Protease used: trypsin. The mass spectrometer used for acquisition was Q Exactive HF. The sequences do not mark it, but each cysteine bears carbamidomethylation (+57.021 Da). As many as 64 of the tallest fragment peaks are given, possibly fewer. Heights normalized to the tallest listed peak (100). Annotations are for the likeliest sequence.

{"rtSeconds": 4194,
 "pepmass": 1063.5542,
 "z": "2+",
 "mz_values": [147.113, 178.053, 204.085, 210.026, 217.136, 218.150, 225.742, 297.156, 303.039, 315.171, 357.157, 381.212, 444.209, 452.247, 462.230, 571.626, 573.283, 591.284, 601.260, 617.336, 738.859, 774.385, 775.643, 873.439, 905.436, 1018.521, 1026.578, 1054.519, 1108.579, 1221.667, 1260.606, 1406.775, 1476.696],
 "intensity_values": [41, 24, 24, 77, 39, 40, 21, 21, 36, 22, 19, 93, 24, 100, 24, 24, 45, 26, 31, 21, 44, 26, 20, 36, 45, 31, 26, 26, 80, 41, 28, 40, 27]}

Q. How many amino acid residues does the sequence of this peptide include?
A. It contains 19 residues.

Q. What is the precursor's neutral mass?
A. Applying (m/z − 1.00728) × 2 yields 2125.094 Da.

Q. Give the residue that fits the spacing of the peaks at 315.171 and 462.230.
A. Observed difference: 147.059. Matching residue: phenylalanine (F). Residue mass: 147.068.

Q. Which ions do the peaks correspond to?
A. y1 +K = 147.113; y2 +A = 218.150; y3 +Y = 381.212; y4 +A = 452.247; y10 = 1108.579; y11 +L = 1221.667; y13 +GK = 1406.775; b3 +GKE = 315.171; b4 +F = 462.230; b5 +E = 591.284; b8 +EGK = 905.436; b9 +L = 1018.521; b13 = 1476.696; b13(2+) = 738.859; b16(2+) +VVA = 873.439; b3-H2O = 297.156; internal EEGK = 444.209

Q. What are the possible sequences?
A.
  GKEFEEGKLTLEDVVAYAK (99%)

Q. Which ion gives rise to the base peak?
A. m/z 452.247, ion y4, the last 4 residues (AYAK), charge 1+.

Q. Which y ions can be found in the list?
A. y1, y2, y3, y4, y10, y11 and y13.

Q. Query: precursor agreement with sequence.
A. Calculated m/z: 1063.5544; error: -0.2 ppm.